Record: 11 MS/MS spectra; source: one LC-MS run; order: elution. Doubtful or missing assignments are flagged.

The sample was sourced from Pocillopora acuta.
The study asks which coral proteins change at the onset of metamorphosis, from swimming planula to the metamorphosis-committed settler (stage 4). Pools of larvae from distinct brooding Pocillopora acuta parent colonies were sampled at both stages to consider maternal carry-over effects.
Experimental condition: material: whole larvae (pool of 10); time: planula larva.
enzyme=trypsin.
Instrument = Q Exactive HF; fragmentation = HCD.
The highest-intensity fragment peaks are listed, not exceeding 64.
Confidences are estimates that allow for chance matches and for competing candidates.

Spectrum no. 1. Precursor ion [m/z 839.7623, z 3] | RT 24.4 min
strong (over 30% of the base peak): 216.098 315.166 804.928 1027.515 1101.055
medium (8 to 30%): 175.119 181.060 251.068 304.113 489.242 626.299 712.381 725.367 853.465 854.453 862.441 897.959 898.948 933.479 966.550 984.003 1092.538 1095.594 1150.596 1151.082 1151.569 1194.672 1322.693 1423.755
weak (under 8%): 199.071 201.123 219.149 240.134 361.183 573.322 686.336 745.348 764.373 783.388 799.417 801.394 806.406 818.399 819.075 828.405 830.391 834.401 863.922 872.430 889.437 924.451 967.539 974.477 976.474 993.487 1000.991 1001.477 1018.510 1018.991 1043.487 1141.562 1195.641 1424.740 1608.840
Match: SQVFSTAADGQTQVEIKVHQGER at M+2 (prob. 99%)
Intensity explained: 68% | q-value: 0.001
Annotated peaks:
y1+: 175.119
b2-NH3+: 199.071
b2+: 216.098
b3+: 315.166
y3+: 361.183
y4+: 489.242
y5+: 626.299
y12++: 712.381
y6+: 725.367
y14++: 804.928
y7+: 853.465
y15++: 862.441
y16-NH3++: 889.437
y16++: 897.959
y17++: 933.479
y8+: 966.550
y18++: 984.003
y19-H2O++: 1018.510
y19-NH3++: 1018.991
y19++: 1027.515
y20-NH3++: 1092.538
y9+: 1095.594
y20++: 1101.055
y21++: 1150.596
y10+: 1194.672
y12+: 1423.755
y14+: 1608.840

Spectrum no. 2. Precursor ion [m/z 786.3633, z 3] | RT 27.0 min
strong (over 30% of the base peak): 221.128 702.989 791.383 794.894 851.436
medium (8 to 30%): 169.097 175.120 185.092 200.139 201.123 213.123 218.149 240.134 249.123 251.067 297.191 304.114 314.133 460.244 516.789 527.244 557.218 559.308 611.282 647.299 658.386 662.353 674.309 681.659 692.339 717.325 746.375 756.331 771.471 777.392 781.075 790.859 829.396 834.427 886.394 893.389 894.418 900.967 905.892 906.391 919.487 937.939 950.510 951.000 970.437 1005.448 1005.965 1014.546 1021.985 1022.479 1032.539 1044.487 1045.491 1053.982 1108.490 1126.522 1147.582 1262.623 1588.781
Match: TFPAKDDFPDLSQHNNYM[+15.9949]AK at M+2 (prob. 99%)
Intensity explained: 37% | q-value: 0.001
Annotated peaks:
y2-H2O+: 200.139
y2-NH3+: 201.123
y2+: 218.149
a2+: 221.128
b2+: 249.123
internal PAK: 297.191
internal PAKDD: 527.244
y10++: 611.282
internal PAKDDF: 674.309
y6-CH4SO+: 692.339
y18+++: 702.989
y12++: 717.325
y6+: 756.331
y13++: 790.859
y7-CH4SO+: 829.396
y7+: 893.389
y15++: 905.892
y15++ iso1: 906.391
y17++: 1005.448
y18-CH4SO++: 1021.985
y18-CH4SO++ iso1: 1022.479
y9-CH4SO+: 1044.487
y9-CH4SO+ iso1: 1045.491
y18++: 1053.982
y9+: 1108.490

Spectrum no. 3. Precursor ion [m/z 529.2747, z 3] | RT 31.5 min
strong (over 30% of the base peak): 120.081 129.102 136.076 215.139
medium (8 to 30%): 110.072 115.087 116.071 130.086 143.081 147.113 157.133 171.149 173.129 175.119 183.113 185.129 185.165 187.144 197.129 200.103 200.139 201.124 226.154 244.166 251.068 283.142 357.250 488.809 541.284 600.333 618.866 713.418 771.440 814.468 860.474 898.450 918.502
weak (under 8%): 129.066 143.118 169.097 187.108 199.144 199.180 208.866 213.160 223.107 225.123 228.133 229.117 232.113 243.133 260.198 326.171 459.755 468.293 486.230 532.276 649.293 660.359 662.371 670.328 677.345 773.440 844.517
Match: QVEFYFGDKNLPK at M+1 (prob. 99%)
Intensity explained: 42% | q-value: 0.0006
Annotated peaks:
Imm-F: 120.081
y1-H2O+: 129.102
y1-NH3+: 130.086
Imm-Y: 136.076
y1+: 147.113
a2+: 200.139
y2-H2O+: 226.154
b2+: 228.133
y2+: 244.166
y3+: 357.250
y8++: 459.755
b4-H2O+: 486.230
y9-H2O++: 532.276
y9++: 541.284
b5-H2O+: 649.293
y11-H2O++: 670.328
y7+: 771.440
y8+: 918.502

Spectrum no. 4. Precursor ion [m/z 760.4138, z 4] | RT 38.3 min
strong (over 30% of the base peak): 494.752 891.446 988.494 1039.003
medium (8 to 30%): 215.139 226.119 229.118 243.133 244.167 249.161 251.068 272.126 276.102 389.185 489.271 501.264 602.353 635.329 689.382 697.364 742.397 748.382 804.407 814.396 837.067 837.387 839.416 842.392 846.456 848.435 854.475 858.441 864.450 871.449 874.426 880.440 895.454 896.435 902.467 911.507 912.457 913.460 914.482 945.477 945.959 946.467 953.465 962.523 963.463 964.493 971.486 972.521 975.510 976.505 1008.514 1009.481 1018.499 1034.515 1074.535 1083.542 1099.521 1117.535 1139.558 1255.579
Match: M[+15.9949]QIFVKTLTGKTITLEVEPSDSIENVK at M+2 (prob. 90%)
Intensity explained: 34% | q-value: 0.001
Annotated peaks:
b2+: 276.102
b3+: 389.185
y4+: 489.271
y9++: 494.752
y5+: 602.353
b5+: 635.329
y6+: 689.382
y7+: 804.407
b7-H2O+: 846.456
y8-NH3+: 874.426
y8+: 891.446
y9+: 988.494
y10-H2O+: 1099.521
y10+: 1117.535

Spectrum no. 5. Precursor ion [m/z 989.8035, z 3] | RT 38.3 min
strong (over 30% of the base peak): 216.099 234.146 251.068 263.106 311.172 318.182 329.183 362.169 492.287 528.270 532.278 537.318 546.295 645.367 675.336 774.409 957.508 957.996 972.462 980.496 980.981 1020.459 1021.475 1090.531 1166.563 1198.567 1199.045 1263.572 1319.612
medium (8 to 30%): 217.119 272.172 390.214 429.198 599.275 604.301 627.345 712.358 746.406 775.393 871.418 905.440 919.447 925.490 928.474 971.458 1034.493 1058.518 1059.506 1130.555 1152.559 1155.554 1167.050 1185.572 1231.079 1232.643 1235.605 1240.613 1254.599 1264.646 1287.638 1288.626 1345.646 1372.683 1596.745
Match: ISQLESELNDLQSKDM[+15.9949]VDSDEALGWK at M+1 (prob. 80%); else ISQLESELN[+0.9840]DLQSKDM[+15.9949]VDSDEALGWK (prob. 10%)
Annotated peaks for the first candidate:
b3-H2O+: 311.172
b3+: 329.183
y3+: 390.214
y8+: 905.440
y16++: 919.447
y9+: 1020.459
y19-CH4SO++: 1058.518
y19++: 1090.531
y21-CH4SO++: 1166.563
y21++: 1198.567
y23++: 1319.612
y14+: 1596.745

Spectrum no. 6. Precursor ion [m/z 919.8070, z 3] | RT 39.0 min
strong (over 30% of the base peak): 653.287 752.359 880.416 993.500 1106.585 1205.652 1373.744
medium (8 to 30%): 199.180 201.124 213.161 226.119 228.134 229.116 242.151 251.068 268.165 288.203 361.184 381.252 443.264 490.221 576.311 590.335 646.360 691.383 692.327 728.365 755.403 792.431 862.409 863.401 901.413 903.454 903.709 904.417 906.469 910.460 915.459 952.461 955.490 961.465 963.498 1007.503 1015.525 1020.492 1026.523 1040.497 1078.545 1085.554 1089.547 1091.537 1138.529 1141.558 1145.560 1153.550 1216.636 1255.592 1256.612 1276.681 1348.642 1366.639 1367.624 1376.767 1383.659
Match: KSQVFTTYADNQPAVLIQVYEGER at M+1 (prob. 99%)
Intensity explained: 68% | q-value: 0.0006
Annotated peaks:
internal VL: 213.161
internal QP: 226.119
internal QV: 228.134
internal IQ: 242.151
internal PAV: 268.165
y3+: 361.184
internal PAVL: 381.252
b4+: 443.264
y4+: 490.221
b5+: 590.335
y5+: 653.287
b6+: 691.383
b12++: 692.327
y6+: 752.359
b7+: 792.431
y7-H2O+: 862.409
y7-NH3+: 863.401
y7+: 880.416
b8+: 955.490
y8+: 993.500
b9+: 1026.523
y9-NH3+: 1089.547
y9+: 1106.585
b10+: 1141.558
y10+: 1205.652
b11+: 1255.592
y11+: 1276.681
b12-NH3+: 1366.639
y12+: 1373.744
b12+: 1383.659

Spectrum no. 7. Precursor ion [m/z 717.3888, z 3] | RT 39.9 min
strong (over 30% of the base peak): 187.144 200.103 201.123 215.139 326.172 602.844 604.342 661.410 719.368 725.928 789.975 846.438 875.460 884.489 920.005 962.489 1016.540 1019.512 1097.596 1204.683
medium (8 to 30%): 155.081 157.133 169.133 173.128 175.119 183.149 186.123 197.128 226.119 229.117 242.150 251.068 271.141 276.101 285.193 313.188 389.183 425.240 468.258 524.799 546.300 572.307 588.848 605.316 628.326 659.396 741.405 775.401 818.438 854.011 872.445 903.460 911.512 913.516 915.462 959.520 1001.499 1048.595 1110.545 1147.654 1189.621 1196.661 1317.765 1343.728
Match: DKGVEVFALGIGSGVDTSQLR at M+2 (prob. 99%)
Intensity explained: 32% | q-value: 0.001
Annotated peaks:
y1+: 175.119
b2-H2O+: 226.119
internal ALG: 242.150
internal KGV: 285.193
y5+: 604.342
b6+: 628.326
y6+: 719.368
b7+: 775.401
y7+: 818.438
b8+: 846.438
y8+: 875.460
b9+: 959.520
y9+: 962.489
y10-H2O+: 1001.499
b10+: 1016.540
y10+: 1019.512
y12+: 1189.621

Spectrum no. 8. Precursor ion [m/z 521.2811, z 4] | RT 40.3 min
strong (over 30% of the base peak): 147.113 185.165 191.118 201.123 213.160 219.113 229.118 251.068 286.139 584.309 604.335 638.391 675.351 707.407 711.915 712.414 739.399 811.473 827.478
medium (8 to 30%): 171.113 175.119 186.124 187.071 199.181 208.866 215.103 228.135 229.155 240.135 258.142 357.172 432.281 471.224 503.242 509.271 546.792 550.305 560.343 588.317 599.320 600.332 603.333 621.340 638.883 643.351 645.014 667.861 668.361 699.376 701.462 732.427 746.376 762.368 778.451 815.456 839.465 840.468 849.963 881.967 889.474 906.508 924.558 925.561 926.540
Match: FAVDAVKLEDM[+15.9949]IKSELQK at M+2 (prob. 90%)
Intensity explained: 32% | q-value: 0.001
Annotated peaks:
y1+: 147.113
a2+: 191.118
b2+: 219.113
y2-NH3+: 258.142
internal AVD: 286.139
y15+++: 588.317
y5+: 604.335
y16+++: 621.340
y11-CH4SO++: 643.351
y17+++: 645.014
y11++: 675.351
y12-CH4SO++: 707.407
y6+: 732.427
y12++: 739.399
y14-H2O++: 815.456
b8-NH3+: 827.478
y15-CH4SO++: 849.963
y15++: 881.967

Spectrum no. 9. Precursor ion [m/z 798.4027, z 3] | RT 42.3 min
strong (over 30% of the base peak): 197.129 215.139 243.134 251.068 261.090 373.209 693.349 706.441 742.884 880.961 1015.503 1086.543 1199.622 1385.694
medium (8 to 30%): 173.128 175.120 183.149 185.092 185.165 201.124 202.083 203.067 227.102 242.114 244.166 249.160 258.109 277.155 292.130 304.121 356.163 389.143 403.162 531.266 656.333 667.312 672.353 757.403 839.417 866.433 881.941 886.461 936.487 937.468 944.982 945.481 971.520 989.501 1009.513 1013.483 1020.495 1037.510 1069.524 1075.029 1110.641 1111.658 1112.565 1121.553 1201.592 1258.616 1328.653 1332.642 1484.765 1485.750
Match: ELMEQYLVGELAEEDRIPEK at M+2 (prob. 99%)
Intensity explained: 54% | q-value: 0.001
Annotated peaks:
a2+: 215.139
internal PE: 227.102
b2+: 243.134
internal YL-CO: 249.160
internal EQ: 258.109
internal ME: 261.090
internal YL: 277.155
internal QY: 292.130
b3-H2O+: 356.163
y3+: 373.209
y11-NH3++: 656.333
y12++: 693.349
y13++: 742.884
y15++: 880.961
y7+: 886.461
y16-NH3++: 936.487
y16++: 944.982
y16++ iso1: 945.481
y17++: 1009.513
y8+: 1015.503
y9-NH3+: 1069.524
y18++: 1075.029
y9+: 1086.543
y10+: 1199.622
y11+: 1328.653
y12+: 1385.694
y13+: 1484.765

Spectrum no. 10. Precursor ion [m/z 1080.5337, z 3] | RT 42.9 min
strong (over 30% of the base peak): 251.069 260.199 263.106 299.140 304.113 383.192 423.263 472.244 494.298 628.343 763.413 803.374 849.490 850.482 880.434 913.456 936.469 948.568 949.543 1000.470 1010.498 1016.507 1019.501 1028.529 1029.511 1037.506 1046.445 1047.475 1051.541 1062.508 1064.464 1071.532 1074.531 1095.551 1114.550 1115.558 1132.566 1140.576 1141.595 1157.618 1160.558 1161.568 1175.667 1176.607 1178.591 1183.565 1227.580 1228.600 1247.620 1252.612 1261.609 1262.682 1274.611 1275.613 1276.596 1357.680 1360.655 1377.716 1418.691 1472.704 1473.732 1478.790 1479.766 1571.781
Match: GGGSPGSGGYSSLPIGDQSVTDSNLVQQVAYLK at M+1 (prob. 85%)
Intensity explained: 30% | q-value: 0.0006
Annotated peaks:
y2+: 260.199
internal TDS: 304.113
internal PIGD: 383.192
y3+: 423.263
y4+: 494.298
y7+: 849.490
y8+: 948.568
b13-H2O+: 1046.445
b13+: 1064.464
prec-NH3+++: 1074.531
y10+: 1175.667
b15+: 1274.611
b15+ iso1: 1275.613
y12+: 1377.716
y13+: 1478.790

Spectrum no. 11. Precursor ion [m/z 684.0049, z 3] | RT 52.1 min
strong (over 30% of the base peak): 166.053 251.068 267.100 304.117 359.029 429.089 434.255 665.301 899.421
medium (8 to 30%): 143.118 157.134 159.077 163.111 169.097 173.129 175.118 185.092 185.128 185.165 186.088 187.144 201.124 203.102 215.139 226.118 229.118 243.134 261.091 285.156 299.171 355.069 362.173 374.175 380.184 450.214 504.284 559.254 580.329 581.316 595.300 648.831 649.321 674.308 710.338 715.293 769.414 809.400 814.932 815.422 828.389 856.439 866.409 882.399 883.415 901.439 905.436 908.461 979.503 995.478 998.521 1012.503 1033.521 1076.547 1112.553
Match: ALKNNENDIVNAIMELTM[+15.9949] at M+1 (prob. 90%)
Intensity explained: 33% | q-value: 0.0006
Annotated peaks:
a2+: 157.134
y1+: 166.053
b2+: 185.128
y2-CH4SO+: 203.102
y2+: 267.100
internal VNA: 285.156
internal NAI: 299.171
y3-H2O+: 362.173
internal IME: 374.175
y3+: 380.184
b8++: 450.214
b12++: 648.831
b8-NH3+: 882.399
b8+: 899.421
b9-NH3+: 995.478
b9+: 1012.503